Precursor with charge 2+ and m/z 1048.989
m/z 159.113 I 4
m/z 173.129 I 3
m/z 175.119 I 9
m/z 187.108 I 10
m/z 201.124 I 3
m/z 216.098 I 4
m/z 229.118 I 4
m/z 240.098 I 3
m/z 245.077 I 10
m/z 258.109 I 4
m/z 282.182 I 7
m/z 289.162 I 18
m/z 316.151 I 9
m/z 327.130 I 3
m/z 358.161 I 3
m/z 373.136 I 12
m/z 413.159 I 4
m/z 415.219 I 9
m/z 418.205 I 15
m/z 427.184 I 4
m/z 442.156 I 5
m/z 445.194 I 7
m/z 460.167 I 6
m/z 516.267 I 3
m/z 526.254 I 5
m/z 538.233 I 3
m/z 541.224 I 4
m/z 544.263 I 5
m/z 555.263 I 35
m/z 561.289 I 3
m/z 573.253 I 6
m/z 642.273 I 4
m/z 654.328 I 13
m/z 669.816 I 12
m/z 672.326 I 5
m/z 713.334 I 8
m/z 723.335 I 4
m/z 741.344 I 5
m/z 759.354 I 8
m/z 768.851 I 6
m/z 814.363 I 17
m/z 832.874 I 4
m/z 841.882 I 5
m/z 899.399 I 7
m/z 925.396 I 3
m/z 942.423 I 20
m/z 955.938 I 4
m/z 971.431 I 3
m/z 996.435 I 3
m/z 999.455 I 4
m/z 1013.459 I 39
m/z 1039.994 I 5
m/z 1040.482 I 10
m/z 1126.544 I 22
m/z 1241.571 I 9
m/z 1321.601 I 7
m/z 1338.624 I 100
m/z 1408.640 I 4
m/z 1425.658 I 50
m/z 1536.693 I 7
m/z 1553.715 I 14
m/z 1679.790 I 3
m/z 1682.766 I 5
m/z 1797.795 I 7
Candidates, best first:
* VSIDEQSPDIAQC(cam)VHENR	99%
Modifications: carbamidomethylation on C13
Elemental formula: C85H137N27O33S
Calculated monoisotopic mass: 2095.9593 Da
Precursor neutral mass: 2095.963 Da
Residues the ladder does not order: none
Fragment annotation: 1338.624 y11 | 1425.658 y12 | 1013.459 y8 | 555.263 y4 | 1126.544 y9 | 942.423 y7 | 289.162 y2 | 814.363 y6 | 418.205 y3 | 1553.715 y13 | 654.328 y5 | 373.136 int DEQ | 669.816 y11^2 | 187.108 b2 | 1040.482 parent-17^2 | 245.077 int DE | 316.151 int SID | 415.219 b4 | 175.119 y1 | 1241.571 y10 | 759.354 b7 | 713.334 y12^2 | 282.182 b3-18 | 899.399 y15^2 | 1536.693 y13-17 | 1797.795 y15 | 445.194 int SIDE | 1321.601 y11-17 | 768.851 y13-17^2 | 460.167 int DEQS | 1682.766 y14 | 841.882 y14^2 | 544.263 b5 | 741.344 b7-18 | 526.254 b5-18 | 672.326 b6 | 1408.640 y12-17 | 229.118 int ID | 832.874 y14-18^2 | 159.113 a2 | 999.455 y17^2 | 955.938 y16^2 | 258.109 int EQ | 216.098 int QS | 201.124 int SI | 358.161 int IDE | 240.098 int EQ-18 | 971.431 b9 | 516.267 a5 | 173.129 int SI-28 | 925.396 y7-17 | 996.435 y8-17 | 538.233 y4-17

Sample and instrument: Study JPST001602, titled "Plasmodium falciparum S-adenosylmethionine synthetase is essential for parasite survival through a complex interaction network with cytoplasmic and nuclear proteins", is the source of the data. The sample: organism: Plasmodium falciparum; strain: NF54; extract: streptavidin pull-down of biotinylated proteins; method: nanoLC-MS/MS Orbitrap Exploris 480 DDA positive mode. Protease: trypsin. Fragmentation technique: HCD.